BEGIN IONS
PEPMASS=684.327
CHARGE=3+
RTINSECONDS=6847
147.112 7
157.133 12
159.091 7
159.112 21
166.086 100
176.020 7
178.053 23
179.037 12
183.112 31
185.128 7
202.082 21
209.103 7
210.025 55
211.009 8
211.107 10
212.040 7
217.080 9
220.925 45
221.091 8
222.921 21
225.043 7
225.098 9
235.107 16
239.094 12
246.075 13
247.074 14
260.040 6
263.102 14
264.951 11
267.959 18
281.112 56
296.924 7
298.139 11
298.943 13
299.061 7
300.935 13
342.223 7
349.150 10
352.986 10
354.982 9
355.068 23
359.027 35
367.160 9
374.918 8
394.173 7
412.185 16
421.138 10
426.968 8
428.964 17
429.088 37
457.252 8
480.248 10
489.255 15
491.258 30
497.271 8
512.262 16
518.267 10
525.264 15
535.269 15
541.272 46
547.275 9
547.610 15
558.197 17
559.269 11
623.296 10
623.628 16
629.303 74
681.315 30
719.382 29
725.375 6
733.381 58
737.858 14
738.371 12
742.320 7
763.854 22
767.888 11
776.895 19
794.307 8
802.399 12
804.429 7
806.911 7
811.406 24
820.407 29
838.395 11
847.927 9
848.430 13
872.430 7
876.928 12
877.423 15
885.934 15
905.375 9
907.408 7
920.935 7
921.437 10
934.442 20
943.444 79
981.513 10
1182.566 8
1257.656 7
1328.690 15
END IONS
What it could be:
* (-17.03)-QVSNIGRKDYLAHSSMDF | 99%
Elemental formula: C89H135N25O29S
Theoretical neutral mass: 2049.9578 Da
Explained intensity: 40%
Neutral mass: 2049.959 Da
Residues whose order the peaks leave open: Q1-V2, G6-D9, Y10-L11
Explained peaks: y1 (166.09) | b17++ (943.44) | b13++ (733.38) | y2 (281.11) | a2 (183.11) | b9++ (491.26) | b15++ (820.41) | b15-H2O++ (811.41) | y13++ (763.85) | b17-H2O++ (934.44) | b14++ (776.90) | b4 (412.19) | y15++ (877.42) | b5 (525.26) | b16++ (885.93) | b12 (1328.69) | y2-H2O (263.10) | b16-H2O++ (876.93) | b14-H2O++ (767.89) | b3 (298.14) | y16++ isotope (921.44) | b2 (211.11) | SSMD internal (421.14) | b9 (981.51) | a5 (497.27) | GRKD internal (457.25) | y7 (794.31) | b4-H2O (394.17) | y16++ (920.94) | b11 (1257.66) | GRK internal (342.22)

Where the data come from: Organisms in this study: Homo sapiens and Mus musculus. Proteins were proteolysed with trypsin. Note that the instrument was Q Exactive.